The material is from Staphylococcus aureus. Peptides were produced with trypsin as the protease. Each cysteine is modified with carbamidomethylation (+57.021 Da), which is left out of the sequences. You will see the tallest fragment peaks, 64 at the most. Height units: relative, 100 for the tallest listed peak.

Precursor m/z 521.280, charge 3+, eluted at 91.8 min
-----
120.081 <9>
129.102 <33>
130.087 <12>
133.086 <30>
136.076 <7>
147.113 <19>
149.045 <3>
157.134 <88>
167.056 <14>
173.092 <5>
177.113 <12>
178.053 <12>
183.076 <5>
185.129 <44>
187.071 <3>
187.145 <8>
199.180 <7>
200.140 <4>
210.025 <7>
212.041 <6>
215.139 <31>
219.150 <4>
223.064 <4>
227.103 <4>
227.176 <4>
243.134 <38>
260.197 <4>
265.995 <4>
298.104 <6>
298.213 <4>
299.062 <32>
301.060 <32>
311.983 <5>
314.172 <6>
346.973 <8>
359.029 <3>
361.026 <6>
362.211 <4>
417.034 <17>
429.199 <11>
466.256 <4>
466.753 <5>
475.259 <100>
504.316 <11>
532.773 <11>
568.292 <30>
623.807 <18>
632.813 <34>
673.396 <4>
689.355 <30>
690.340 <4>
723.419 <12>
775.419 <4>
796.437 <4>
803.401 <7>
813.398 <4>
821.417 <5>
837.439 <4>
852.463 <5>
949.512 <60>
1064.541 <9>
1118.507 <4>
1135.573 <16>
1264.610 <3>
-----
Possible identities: {"ALLEADPEYRGSLK": 0.99}
Mods: none | Intensity explained: 69% | From protein: Small ribosomal subunit protein uS9 (rpsI, P66645) | Residues: 86-99 | Residues whose order the peaks leave open: A1-L2, Y9-S12
What each peak is: y1 (147.113) | y2 (260.197) | y6 (723.419) | y6++ (362.211) | y7 (852.463) | y8 (949.512) | y8++ (475.259) | y9 (1064.541) | y9++ (532.773) | y10 (1135.573) | y10++ (568.292) | y11 (1264.610) | y11++ (632.813) | y12++ (689.355) | b2 (185.129) | b3 (298.213) | y1-H2O (129.102) | y1-NH3 (130.087) | y8-H2O++ (466.256) | y11-H2O++ (623.807) | a2 (157.134) | int(AD) (187.071) | int(LL-CO) (199.180) | int(LE-CO) (215.139) | int(PE) (227.103) | int(LL) (227.176) | int(LE) (243.134) | int(LEA) (314.172) | int(LEAD) (429.199) | Y immonium (136.076)